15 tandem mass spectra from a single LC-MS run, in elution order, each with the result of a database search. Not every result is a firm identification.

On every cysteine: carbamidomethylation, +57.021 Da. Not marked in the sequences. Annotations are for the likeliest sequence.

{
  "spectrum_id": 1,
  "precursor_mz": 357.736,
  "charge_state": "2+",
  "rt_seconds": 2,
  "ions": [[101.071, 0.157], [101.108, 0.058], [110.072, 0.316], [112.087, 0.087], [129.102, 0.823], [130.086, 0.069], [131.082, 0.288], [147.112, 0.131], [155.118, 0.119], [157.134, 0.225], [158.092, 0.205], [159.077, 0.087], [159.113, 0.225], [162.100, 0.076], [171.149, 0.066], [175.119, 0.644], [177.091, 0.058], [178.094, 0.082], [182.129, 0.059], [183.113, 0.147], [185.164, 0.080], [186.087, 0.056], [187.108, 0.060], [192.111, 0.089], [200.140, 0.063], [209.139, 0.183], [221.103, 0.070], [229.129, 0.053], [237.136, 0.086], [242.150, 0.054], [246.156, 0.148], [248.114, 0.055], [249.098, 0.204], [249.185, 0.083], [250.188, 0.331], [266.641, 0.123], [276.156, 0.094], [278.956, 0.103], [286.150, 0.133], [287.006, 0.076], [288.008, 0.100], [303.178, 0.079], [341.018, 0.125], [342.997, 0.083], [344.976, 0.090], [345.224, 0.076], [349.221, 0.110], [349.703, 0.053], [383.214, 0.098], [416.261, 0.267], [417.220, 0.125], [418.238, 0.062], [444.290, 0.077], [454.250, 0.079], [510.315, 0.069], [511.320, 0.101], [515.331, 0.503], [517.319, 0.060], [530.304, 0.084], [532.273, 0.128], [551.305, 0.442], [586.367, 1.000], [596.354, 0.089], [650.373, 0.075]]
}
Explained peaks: 175.119 = y1; 303.178 = y3; 416.261 = y4; 515.331 = y5; 586.367 = y6; 200.140 = b2; 158.092 = y1-NH3; 286.150 = y3-NH3; 182.129 = b2-H2O; 183.113 = b2-NH3; 101.108 = a1; 349.221 = parent-NH3 2+; 242.150 = internal LAG; 112.087 = imm. R-NH3
Candidates: {"KAVLAGR": "highly likely"}
PTMs: none

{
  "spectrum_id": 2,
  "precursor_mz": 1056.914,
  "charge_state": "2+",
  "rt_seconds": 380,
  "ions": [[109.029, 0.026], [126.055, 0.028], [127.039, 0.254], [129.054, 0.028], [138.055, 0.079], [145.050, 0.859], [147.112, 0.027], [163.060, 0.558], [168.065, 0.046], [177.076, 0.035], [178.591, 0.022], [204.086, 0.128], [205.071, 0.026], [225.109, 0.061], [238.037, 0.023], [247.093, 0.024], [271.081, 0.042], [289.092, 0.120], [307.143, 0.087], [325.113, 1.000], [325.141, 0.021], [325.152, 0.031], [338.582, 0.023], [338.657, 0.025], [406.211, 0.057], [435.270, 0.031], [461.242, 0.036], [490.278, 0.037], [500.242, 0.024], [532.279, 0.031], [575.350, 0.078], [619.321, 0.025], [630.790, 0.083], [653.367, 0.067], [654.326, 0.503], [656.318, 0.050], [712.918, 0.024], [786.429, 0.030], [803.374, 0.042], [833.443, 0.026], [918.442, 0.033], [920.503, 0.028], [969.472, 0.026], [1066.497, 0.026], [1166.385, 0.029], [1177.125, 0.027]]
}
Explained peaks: none
Candidates: unassigned

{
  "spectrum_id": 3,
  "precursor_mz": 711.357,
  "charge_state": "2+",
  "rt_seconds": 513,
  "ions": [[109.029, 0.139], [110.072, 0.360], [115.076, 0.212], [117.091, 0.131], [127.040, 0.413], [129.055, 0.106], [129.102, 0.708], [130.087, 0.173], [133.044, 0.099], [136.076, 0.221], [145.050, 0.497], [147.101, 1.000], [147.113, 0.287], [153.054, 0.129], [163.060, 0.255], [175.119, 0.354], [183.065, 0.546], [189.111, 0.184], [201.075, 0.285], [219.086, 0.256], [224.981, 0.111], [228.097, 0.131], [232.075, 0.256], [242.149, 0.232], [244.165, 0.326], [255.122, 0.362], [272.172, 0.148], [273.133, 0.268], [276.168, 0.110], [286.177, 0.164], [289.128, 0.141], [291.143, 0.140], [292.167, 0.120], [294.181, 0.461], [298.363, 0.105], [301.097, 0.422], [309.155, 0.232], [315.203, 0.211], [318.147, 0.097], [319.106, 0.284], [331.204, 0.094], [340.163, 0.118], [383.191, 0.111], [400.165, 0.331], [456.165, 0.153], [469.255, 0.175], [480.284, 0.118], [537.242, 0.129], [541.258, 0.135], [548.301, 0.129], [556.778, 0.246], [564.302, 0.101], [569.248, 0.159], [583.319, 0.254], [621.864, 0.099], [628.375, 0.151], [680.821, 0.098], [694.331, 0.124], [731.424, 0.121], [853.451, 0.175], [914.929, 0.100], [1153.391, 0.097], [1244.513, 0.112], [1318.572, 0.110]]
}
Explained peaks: 147.113 = y1; 244.165 = y2; 315.203 = y3; 583.319 = y6; 853.451 = y9; 319.106 = b3; 456.165 = b4; 569.248 = b5; 129.102 = y1-H2O; 130.087 = y1-NH3; 301.097 = b3-H2O; 541.258 = a5; 340.163 = internal APGN; 110.072 = imm. H; 133.044 = imm. C(cam)
Candidates: {"ASCHIAQAPGNAPK": "more likely than not"}

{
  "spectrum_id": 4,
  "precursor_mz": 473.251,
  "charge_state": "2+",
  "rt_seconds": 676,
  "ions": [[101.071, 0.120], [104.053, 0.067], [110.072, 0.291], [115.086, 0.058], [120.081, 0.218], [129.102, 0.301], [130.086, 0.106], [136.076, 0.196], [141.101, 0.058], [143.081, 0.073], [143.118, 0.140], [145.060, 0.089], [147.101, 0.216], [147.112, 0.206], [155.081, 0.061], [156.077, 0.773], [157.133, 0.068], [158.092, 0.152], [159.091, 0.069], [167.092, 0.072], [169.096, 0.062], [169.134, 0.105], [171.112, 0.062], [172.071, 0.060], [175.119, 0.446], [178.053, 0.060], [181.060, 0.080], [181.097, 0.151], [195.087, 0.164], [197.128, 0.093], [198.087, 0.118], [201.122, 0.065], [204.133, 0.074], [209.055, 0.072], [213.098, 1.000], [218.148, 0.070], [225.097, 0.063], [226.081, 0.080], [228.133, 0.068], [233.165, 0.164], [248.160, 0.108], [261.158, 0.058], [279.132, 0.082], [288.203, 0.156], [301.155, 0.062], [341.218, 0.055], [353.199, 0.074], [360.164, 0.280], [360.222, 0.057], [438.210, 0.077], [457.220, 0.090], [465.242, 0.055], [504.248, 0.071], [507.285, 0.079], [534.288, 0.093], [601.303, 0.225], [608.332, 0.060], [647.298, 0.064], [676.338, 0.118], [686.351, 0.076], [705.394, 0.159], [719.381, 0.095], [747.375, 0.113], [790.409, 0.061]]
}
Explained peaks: none
Candidates: unknown

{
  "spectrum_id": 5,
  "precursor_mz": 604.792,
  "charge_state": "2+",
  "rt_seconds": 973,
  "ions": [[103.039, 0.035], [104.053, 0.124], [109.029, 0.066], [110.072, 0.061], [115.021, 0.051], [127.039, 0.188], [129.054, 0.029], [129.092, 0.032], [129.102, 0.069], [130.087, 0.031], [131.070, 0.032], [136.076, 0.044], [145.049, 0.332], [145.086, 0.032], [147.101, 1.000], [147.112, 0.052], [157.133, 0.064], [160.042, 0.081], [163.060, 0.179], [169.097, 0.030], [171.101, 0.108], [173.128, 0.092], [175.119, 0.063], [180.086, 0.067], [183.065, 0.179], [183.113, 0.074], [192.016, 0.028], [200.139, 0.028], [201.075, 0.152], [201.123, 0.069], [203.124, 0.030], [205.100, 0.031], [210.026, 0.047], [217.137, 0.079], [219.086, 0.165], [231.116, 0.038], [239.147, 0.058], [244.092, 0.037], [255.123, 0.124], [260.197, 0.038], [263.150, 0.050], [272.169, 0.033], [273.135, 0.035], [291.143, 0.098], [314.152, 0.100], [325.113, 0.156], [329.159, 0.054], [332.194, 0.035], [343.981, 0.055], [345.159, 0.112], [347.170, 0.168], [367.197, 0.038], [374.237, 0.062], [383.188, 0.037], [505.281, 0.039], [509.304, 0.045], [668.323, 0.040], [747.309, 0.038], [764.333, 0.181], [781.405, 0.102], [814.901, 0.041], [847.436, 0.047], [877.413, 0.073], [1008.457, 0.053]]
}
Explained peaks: 147.112 = y1; 332.194 = y4; 764.333 = y8; 877.413 = y9; 1008.457 = y10; 201.123 = b2; 129.102 = y1-H2O; 130.087 = y1-NH3; 200.139 = y2-H2O; 747.309 = y8-NH3; 183.113 = b2-H2O; 314.152 = b3-H2O; 173.128 = a2; 104.053 = imm. M
Candidates: {"VTMICNASGGAK": "highly likely"}
PTMs: only the fixed ones
Protein match: ATP-dependent (S)-NAD(P)H-hydrate dehydratase (CHLRE_06g250500v5, A0A2K3DLX4)
Taxon: Chlamydomonas reinhardtii

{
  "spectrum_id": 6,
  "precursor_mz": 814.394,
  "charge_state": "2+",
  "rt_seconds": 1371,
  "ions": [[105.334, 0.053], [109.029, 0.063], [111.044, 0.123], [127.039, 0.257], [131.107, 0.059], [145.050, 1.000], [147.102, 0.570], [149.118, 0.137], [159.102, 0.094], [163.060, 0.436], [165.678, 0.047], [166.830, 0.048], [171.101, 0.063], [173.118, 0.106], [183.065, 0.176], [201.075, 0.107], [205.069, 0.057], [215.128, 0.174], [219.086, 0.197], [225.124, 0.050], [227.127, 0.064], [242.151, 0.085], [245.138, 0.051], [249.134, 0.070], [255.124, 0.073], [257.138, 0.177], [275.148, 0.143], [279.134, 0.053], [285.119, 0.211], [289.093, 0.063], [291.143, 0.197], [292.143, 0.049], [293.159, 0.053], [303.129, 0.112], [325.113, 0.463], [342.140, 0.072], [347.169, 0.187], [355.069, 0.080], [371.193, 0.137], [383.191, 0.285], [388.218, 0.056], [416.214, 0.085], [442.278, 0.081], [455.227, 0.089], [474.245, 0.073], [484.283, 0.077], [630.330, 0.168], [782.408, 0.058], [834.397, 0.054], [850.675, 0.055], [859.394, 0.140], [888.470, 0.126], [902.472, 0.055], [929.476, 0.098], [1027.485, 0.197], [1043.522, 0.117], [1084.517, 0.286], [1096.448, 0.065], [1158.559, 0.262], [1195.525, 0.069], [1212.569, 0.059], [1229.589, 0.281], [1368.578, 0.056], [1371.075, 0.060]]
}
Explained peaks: 474.245 = y6; 630.330 = y8; 859.394 = y11; 1027.485 = y13; 1084.517 = y14; 1212.569 = y15; 303.129 = b4; 416.214 = b5; 1195.525 = y15-NH3; 285.119 = b4-H2O; 388.218 = a5
Candidates: {"TGSGLQGPAGGDGVGGAGGR": "highly likely"}
PTMs: none
Protein match: Ion transport domain-containing protein (CHLRE_10g444850v5, A0A2K3DAR0)
Taxon: Chlamydomonas reinhardtii

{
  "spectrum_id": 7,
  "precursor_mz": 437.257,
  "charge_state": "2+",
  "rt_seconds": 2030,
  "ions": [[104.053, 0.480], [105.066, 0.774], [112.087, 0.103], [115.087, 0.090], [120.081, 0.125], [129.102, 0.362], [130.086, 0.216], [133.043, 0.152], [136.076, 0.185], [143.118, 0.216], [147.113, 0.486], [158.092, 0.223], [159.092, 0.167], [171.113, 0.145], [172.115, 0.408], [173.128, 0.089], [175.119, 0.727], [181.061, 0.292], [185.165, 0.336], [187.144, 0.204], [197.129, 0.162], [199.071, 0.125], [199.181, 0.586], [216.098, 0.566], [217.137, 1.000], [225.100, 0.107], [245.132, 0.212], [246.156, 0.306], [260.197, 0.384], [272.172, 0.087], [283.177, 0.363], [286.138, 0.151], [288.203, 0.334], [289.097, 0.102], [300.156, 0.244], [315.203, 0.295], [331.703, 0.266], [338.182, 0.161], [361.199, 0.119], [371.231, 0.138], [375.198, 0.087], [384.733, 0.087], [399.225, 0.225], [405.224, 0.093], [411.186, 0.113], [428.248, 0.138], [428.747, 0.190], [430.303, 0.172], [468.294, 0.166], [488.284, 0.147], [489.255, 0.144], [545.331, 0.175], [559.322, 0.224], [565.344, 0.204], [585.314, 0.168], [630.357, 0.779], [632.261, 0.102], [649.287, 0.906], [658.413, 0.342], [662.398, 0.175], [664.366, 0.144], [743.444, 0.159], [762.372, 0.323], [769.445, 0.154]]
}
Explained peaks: 147.113 = y1; 260.197 = y2; 430.303 = y4; 545.331 = y5; 658.413 = y6; 216.098 = b2; 129.102 = y1-H2O; 130.086 = y1-NH3; 769.445 = y7-NH3; 384.733 = y7-H2O 2+; 199.071 = b2-NH3; 428.248 = parent-H2O 2+; 428.747 = parent-NH3 2+
Candidates: {"SQLDAVIK": "highly likely"}
PTMs: none

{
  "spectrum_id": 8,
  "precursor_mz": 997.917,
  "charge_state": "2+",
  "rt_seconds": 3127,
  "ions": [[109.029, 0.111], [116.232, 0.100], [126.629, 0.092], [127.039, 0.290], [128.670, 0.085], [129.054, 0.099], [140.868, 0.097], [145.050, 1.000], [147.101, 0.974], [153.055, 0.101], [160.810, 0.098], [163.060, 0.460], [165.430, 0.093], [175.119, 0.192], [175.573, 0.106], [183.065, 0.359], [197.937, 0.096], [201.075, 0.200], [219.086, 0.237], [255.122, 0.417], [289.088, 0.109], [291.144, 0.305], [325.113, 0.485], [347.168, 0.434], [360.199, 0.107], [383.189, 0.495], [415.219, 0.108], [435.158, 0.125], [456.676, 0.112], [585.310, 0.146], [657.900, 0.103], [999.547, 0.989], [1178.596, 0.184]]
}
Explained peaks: none
Candidates: no reliable match

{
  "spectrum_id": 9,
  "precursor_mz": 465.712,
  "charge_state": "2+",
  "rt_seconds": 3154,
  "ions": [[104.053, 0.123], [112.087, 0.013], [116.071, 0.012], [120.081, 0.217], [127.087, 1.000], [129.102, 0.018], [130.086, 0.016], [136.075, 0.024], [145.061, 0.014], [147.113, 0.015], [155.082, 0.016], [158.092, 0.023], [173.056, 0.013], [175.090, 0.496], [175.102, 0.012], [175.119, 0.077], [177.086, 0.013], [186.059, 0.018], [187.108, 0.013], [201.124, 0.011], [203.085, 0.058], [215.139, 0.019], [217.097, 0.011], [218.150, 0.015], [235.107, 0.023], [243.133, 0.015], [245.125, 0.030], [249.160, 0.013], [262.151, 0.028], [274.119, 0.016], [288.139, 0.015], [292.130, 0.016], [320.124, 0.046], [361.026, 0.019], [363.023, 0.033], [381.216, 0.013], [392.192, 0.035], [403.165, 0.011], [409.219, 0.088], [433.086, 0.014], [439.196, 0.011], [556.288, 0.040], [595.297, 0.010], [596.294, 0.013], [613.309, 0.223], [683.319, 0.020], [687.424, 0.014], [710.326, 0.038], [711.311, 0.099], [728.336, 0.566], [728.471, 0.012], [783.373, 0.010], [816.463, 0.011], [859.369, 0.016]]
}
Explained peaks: none
Candidates: no confident match

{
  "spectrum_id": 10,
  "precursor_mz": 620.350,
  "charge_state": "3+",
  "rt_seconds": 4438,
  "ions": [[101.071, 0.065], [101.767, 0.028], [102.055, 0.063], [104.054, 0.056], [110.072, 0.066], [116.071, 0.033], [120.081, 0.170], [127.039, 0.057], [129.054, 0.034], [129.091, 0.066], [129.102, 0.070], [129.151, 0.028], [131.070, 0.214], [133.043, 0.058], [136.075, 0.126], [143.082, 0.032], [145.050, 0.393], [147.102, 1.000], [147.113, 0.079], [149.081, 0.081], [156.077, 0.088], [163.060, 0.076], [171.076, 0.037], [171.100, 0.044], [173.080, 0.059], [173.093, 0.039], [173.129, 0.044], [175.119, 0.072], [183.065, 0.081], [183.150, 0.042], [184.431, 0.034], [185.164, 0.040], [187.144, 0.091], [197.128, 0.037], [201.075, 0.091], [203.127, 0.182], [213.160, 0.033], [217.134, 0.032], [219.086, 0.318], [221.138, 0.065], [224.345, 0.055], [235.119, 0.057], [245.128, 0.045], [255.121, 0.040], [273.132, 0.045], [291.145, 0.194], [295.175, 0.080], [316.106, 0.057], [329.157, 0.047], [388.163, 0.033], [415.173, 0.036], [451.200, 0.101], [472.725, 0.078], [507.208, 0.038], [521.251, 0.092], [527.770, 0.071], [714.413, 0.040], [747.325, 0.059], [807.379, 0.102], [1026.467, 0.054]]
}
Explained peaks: none
Candidates: unknown

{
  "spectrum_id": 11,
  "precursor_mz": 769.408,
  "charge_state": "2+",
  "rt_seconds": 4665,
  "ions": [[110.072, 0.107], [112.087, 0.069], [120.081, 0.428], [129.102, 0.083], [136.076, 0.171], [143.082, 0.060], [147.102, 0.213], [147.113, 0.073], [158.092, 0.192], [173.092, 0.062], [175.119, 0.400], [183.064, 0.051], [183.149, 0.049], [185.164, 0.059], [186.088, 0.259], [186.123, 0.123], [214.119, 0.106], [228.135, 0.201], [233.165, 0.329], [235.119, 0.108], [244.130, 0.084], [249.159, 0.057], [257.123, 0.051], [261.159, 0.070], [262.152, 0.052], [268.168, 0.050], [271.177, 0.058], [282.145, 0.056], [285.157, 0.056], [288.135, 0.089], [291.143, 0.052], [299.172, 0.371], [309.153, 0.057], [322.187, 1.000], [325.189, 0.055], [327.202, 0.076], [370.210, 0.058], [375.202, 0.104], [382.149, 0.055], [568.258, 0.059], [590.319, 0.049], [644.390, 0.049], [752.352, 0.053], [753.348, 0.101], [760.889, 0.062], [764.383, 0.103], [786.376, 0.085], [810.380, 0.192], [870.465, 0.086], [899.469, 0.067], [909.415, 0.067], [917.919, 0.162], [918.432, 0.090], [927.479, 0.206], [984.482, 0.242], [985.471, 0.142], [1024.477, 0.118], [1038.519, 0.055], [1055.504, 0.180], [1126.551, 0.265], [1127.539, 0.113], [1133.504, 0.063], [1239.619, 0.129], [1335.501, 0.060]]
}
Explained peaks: 175.119 = y1; 262.152 = y2; 590.319 = y5; 764.383 = y7; 984.482 = y9; 1055.504 = y10; 1126.551 = y11; 1239.619 = y12; 186.088 = b2; 299.172 = b3; 282.145 = b3-NH3; 158.092 = a2; 271.177 = a3; 760.889 = parent-NH3 2+; 112.087 = imm. R-NH3; 136.076 = imm. Y
Candidates: {"NALLAAGYSSSQLSR": "highly likely"}
PTMs: none
Protein match: Uncharacterized protein (CHLRE_04g228550v5, A0A2K3DUU5)
Taxon: Chlamydomonas reinhardtii

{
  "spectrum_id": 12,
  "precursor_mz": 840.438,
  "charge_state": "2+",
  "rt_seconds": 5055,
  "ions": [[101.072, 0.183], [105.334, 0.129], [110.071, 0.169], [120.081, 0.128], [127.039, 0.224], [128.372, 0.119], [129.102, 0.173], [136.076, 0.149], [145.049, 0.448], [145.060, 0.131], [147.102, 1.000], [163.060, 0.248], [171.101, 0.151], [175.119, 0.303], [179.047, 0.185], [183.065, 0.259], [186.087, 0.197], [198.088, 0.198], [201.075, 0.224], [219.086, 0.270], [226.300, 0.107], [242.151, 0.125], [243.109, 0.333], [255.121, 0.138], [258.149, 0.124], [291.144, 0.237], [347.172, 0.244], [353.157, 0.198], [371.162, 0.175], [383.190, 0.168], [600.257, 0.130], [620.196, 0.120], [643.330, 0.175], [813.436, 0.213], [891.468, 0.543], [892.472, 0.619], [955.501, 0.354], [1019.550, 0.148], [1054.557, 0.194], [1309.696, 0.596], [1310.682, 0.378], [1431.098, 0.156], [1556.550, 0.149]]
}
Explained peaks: 175.119 = y1; 643.330 = y5; 813.436 = y7; 955.501 = y9; 1309.696 = y13; 186.087 = b2; 243.109 = b3; 371.162 = b4; 353.157 = b4-H2O; 101.072 = a1; 242.151 = internal VAA
Candidates: {"QGGQPASVAAAVGPQWR": "highly likely"}
PTMs: none
Protein match: AAA+ ATPase domain-containing protein (CHLRE_06g265950v5, A0A2K3DN16)
Taxon: Chlamydomonas reinhardtii

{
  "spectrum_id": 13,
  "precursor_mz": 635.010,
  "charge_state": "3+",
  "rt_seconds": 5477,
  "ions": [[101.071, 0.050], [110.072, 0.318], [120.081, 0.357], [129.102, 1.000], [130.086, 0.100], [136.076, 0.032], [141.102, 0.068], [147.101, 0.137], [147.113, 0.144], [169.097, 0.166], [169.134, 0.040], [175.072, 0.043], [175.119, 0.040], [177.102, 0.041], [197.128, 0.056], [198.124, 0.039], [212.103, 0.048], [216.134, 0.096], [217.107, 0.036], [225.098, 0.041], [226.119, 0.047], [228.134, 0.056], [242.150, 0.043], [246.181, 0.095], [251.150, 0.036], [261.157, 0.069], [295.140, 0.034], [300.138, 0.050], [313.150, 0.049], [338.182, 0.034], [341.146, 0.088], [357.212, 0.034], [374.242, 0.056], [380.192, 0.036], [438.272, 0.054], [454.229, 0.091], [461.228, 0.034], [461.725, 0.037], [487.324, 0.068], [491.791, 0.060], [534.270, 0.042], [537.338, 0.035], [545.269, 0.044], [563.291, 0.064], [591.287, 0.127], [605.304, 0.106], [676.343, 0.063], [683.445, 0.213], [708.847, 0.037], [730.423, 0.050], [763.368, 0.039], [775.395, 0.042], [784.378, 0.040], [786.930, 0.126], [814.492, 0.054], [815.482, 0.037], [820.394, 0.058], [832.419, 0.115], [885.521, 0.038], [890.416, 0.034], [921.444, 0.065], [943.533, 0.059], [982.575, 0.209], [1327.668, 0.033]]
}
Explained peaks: none
Candidates: no reliable match

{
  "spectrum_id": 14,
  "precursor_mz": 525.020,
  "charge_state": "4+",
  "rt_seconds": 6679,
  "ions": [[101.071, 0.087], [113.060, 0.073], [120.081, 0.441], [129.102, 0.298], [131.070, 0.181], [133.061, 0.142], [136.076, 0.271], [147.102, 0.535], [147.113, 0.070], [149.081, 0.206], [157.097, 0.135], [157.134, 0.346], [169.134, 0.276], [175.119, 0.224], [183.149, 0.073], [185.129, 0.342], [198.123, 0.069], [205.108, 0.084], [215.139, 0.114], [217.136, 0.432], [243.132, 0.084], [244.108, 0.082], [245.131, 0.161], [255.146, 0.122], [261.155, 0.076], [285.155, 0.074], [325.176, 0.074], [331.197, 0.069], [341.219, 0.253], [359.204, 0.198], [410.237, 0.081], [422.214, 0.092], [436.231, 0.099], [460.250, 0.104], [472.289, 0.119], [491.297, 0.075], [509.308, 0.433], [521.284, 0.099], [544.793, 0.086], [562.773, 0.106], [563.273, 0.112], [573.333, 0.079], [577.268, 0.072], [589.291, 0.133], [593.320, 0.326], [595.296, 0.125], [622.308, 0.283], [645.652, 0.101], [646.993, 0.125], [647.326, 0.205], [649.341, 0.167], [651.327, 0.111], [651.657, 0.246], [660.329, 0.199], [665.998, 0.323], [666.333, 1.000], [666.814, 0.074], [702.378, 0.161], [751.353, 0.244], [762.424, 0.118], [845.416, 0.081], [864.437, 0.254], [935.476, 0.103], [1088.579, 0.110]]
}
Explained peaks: none
Candidates: unidentified

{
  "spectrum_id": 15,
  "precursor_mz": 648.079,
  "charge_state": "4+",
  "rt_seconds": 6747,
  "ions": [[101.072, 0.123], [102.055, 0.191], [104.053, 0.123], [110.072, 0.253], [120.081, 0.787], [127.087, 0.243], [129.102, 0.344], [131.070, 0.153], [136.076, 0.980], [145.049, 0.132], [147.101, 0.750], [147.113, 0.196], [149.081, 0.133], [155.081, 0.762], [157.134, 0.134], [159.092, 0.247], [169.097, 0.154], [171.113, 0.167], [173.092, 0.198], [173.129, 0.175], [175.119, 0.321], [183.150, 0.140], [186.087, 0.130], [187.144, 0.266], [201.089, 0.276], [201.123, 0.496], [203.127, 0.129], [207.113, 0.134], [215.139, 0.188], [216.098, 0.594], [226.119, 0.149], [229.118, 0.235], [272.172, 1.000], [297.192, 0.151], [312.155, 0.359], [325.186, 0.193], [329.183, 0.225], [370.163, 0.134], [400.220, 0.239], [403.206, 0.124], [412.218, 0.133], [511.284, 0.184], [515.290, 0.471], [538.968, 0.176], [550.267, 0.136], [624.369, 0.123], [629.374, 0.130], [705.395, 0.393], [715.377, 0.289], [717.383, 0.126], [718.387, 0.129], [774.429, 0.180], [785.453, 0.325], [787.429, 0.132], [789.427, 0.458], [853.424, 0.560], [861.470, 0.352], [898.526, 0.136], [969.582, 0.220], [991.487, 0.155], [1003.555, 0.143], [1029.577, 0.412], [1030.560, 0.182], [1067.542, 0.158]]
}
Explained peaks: none
Candidates: none found

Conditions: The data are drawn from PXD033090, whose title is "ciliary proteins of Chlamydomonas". Sample: Chlamydomonas reinhardtii. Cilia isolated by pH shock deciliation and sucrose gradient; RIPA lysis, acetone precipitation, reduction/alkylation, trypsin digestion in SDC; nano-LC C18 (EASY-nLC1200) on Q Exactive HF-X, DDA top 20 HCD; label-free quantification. Recorded for this sample: strain: 21gr (CC-1690, mt+); genotype: wild type; material: cilia. Proteins were cut into peptides with trypsin. Peptide fragmentation: HCD.